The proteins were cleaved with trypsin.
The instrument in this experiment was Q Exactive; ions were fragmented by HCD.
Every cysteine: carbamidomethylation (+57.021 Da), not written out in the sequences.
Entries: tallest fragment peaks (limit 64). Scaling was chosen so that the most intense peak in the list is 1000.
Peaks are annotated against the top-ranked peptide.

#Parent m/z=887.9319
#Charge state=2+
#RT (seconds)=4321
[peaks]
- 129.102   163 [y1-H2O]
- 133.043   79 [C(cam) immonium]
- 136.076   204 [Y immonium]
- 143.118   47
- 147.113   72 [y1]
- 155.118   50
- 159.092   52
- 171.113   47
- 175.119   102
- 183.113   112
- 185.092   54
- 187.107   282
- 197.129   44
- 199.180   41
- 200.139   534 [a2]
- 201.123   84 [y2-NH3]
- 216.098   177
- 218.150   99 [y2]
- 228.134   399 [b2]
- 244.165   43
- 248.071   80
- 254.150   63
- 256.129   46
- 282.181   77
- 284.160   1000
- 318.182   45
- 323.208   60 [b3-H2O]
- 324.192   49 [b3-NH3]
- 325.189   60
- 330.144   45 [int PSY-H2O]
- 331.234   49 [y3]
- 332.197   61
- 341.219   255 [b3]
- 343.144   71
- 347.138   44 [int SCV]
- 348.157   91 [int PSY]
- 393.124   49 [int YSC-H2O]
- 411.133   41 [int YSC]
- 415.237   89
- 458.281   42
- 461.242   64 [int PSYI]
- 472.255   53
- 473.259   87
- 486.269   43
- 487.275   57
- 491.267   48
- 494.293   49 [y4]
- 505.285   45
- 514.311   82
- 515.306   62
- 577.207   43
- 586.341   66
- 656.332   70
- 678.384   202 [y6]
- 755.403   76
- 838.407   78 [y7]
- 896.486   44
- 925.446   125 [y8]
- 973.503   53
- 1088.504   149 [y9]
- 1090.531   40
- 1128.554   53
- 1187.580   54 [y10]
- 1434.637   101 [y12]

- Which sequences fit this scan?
  #1 NLLSCVYSCPSYIAK, 0.99

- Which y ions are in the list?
  y1, y2, y3, y4, y6, y7, y8, y9, y10 and y12.